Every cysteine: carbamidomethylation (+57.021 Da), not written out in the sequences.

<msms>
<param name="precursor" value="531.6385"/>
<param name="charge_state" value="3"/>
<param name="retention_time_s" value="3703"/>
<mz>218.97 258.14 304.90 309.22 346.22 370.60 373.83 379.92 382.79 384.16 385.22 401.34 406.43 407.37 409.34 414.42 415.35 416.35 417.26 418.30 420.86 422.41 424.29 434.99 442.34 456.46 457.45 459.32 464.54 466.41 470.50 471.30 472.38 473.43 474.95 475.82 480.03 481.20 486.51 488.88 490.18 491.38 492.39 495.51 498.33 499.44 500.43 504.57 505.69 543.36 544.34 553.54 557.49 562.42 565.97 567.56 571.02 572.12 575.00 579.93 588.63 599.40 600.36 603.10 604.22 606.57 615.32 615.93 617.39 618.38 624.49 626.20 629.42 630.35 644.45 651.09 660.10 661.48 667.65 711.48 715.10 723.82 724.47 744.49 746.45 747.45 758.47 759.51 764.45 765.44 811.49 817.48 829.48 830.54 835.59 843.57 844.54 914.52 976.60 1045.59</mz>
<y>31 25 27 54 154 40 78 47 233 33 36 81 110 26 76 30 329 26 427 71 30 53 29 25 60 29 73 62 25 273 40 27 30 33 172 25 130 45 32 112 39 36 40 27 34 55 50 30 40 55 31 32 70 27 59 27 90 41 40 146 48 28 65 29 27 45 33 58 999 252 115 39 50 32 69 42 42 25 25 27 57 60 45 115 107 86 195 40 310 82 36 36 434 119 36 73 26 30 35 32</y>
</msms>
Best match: KLTVTTNAFSIAAQK
Chance of being right: 99%
Close rivals: none
Modifications: none
Chemical formula: C71H121N19O22
Calculated monoisotopic mass: 1591.8934 Da
Explained intensity: 59%
Backbone bonds with an ion: 8 of 14
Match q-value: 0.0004
Protein's organism: Mesomycoplasma hyopneumoniae
Measured neutral mass: 1591.894 Da
Fragment annotation:
346.22 → y3
417.26 → y4
617.39 → y6
764.45 → y7
382.79 → y7^2+
442.34 → b4
543.36 → b5
644.45 → b6
758.47 → b7
829.48 → b8
415.35 → b8^2+
976.60 → b9
488.88 → b9^2+
624.49 → b12^2+
599.40 → y6-H2O
746.45 → y7-H2O
466.41 → y9-H2O^2+
424.29 → b4-H2O
406.43 → b8-H2O^2+
480.03 → b9-H2O^2+
579.93 → b11-H2O^2+
618.38 → y6 13C
759.51 → b7 13C
765.44 → y7 13C
830.54 → b8 13C

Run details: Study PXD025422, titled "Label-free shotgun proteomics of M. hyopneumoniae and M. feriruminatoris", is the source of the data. Species listed for the study: Mesomycoplasma hyopneumoniae 232 and Mycoplasma feriruminatoris. Whole-proteome label-free shotgun comparison of a slow-growing mycoplasma (M. hyopneumoniae) and a fast-growing one (M. feriruminatoris) to study proteome features linked to growth rate. Cells of each species were grown in their own medium, lysed with urea or SDS buffer, with two biological replicates per condition and species. Sample conditions: strain: 232; material: cells; medium: Hayflick medium without glucose with 0.5% sodium pyruvate; time: 48 h growth. Digestion: trypsin. Instrument used: LTQ Orbitrap Velos. Fragmentation used: CID. Low-resolution MS/MS; allow 0.5 m/z on fragment masses.